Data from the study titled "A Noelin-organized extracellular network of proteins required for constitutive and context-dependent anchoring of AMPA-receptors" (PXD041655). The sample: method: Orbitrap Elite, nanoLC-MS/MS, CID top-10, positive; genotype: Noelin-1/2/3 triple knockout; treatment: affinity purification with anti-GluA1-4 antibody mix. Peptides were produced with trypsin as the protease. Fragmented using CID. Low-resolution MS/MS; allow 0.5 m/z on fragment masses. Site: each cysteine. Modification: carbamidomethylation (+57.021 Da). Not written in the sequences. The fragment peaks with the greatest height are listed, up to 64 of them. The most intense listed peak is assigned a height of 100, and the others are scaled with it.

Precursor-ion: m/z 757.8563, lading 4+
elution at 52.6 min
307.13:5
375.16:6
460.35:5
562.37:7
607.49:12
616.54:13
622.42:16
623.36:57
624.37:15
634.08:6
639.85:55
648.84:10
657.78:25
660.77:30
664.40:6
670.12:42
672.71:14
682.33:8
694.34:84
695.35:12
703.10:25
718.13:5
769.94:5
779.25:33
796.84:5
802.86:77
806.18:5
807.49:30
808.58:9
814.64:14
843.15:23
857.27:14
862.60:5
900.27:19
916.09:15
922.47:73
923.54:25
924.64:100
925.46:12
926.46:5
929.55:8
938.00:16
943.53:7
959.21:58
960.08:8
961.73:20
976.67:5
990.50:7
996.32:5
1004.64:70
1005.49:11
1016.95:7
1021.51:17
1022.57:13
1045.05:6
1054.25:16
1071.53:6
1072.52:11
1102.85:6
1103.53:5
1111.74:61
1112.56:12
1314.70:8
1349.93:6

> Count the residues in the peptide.
A total of 25 residues.

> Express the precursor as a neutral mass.
Take the m/z, subtract 1.00728, multiply what remains by 4, and you get 3027.396 Da.

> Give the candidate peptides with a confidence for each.
KNHEQLEGNERYEGYCVDLAYEIAK 99%

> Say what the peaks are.
y4+ 460.35, y5+ +Y 623.36, y6+ +A 694.34, y7+ +L 807.49, y8+ +D 922.47, y9+ +V 1021.51, y16+++ 660.77, y23+++ 929.55, b13++ 814.64, b14++ +G 843.15, b15++ +Y 924.64, b16++ +C 1004.64, b16+++ 670.12, b17++ +V 1054.25, b17+++ 703.10, b18++ +D 1111.74, b19+++ +L 779.25, b20+++ +A 802.86, b21+++ +Y 857.27, b22+++ +E 900.27, b23+++ +I 938.00, b17-H2O++ 1045.05, y5+ 13C 624.37, y6+ 13C 695.35, y7+ 13C 808.58, y8+ 13C 923.54, y9+ 13C 1022.57